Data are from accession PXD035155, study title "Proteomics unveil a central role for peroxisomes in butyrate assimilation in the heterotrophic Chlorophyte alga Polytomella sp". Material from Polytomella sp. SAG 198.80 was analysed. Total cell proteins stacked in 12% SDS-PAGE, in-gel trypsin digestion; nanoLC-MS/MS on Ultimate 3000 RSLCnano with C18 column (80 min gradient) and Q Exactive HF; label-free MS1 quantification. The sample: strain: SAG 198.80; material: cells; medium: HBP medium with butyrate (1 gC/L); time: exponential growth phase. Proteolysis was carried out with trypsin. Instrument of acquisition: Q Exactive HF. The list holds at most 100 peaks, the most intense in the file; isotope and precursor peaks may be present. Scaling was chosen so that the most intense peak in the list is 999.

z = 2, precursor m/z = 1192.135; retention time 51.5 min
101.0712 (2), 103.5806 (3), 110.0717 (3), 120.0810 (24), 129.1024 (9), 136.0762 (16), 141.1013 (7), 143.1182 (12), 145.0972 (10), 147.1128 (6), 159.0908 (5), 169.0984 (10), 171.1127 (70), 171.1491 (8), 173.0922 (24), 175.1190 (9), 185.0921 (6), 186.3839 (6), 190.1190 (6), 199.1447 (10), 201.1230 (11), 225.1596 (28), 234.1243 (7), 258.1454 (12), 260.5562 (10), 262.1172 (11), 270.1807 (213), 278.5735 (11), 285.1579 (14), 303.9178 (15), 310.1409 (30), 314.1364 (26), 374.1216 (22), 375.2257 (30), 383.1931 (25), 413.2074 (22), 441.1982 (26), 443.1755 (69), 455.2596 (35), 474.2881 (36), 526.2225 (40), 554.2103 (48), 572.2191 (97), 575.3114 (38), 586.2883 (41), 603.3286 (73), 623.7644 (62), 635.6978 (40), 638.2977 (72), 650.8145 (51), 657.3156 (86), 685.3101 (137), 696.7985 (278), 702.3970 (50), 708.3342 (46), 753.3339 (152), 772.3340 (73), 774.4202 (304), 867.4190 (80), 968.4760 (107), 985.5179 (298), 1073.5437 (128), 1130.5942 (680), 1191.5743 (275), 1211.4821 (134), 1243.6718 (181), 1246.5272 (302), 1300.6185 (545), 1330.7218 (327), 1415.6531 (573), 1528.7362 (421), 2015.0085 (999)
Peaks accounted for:
- Q immonium, 101.0712
- y1-H2O, 129.1024
- a2, 143.1182
- y1, 147.1128
- b2, 171.1127
- y2-H2O, 258.1454
- b3, 270.1807
- y3, 375.2257
- internal PTDE, 443.1755
- y4, 474.2881
- internal PTDEE, 572.2191
- y5, 603.3286
- y6, 702.3970
- y10, 1130.5942
- y11, 1243.6718
- y12, 1330.7218
- y18, 2015.0085
Sequence: AVVVPTDEELSIAQQTVEVVEK (prob. 0.90)
Elemental formula: C104H175N25O38; Matched intensity: 38%; From protein: Probable acetate kinase (PPAR00522_LOCUS19293, A0A7S0VF08); Residues: 390-411; Precursor neutral mass: 2382.255 Da; Order taken from the database: A1-V2, P5-L10, A13-T16, V20-E21